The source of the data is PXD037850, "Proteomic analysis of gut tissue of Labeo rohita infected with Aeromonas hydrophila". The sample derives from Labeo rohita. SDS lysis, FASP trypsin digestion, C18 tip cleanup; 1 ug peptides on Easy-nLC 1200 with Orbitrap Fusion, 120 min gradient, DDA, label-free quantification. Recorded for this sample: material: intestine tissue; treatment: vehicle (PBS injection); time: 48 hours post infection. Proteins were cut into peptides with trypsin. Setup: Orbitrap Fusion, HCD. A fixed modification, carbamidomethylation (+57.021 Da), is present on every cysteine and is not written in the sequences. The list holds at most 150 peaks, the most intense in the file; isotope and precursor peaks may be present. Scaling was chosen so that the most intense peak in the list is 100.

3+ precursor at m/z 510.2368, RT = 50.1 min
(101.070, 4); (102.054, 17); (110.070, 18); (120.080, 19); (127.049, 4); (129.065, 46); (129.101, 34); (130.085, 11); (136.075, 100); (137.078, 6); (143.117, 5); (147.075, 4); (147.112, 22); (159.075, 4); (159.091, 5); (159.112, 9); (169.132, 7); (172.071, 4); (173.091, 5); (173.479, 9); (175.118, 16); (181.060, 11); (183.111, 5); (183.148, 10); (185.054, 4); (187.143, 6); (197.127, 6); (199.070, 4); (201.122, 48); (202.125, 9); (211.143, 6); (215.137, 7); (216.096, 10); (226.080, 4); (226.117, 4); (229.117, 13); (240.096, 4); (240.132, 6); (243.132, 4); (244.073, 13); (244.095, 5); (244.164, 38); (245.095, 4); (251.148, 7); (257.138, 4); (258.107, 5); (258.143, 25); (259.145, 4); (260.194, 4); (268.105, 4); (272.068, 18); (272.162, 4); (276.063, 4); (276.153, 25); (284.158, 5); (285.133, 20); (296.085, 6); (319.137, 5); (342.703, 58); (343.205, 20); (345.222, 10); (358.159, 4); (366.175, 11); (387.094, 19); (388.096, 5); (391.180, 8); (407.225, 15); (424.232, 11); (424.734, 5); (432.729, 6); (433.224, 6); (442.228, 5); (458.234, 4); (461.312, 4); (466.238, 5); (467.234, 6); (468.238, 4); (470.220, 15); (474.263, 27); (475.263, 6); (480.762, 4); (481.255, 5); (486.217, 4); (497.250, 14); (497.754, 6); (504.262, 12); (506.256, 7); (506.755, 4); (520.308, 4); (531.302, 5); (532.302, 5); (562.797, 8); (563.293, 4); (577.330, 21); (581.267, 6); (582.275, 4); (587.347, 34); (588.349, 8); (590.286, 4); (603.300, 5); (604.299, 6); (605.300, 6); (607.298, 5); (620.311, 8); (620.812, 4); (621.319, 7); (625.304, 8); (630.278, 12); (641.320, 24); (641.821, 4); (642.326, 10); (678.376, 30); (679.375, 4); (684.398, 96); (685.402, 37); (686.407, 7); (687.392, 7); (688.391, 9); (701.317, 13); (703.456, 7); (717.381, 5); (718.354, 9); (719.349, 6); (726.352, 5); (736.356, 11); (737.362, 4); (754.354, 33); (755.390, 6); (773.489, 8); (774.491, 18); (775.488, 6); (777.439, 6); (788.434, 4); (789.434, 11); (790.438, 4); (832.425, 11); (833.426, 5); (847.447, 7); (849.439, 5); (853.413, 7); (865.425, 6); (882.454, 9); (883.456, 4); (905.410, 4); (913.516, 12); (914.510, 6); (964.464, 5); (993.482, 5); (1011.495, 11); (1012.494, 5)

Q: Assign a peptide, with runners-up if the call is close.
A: ECDLEQIHLDEK (confidence 0.99)

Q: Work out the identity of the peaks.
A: 101.07 [imm Q]; 102.05 [a1]; 110.07 [imm H]; 129.10 [y1-H2O]; 130.09 [y1-NH3]; 147.11 [y1]; 258.14 [y2-H2O]; 259.15 [y2-H2O isotope]; 272.07 [b2-H2O]; 276.15 [y2]; 358.16 [internal DLE]; 366.18 [internal HLD]; 387.09 [b3-H2O]; 388.10 [b3-H2O isotope]; 391.18 [y3]; 432.73 [y7-H2O^2]; 433.22 [y7-NH3^2]; 486.22 [internal DLEQ]; 497.25 [y8-H2O^2]; 497.75 [y8-H2O^2 isotope]; 504.26 [y4]; 506.26 [y8^2]; 506.76 [y8^2 isotope]; 562.80 [y9^2]; 563.29 [y9^2 isotope]; 620.31 [y10^2]; 620.81 [y10^2 isotope]; 641.32 [y5]; 642.33 [y5 isotope]; 882.45 [y7]; 883.46 [y7 isotope]; 1011.50 [y8]; 1012.49 [y8 isotope]
Looks chimeric with: GDYPLEAVR (2+, m/z 510.26): 175.12 [y1]; 345.22 [y3]; 474.26 [y4]; 587.35 [y5]; 684.40 [y6]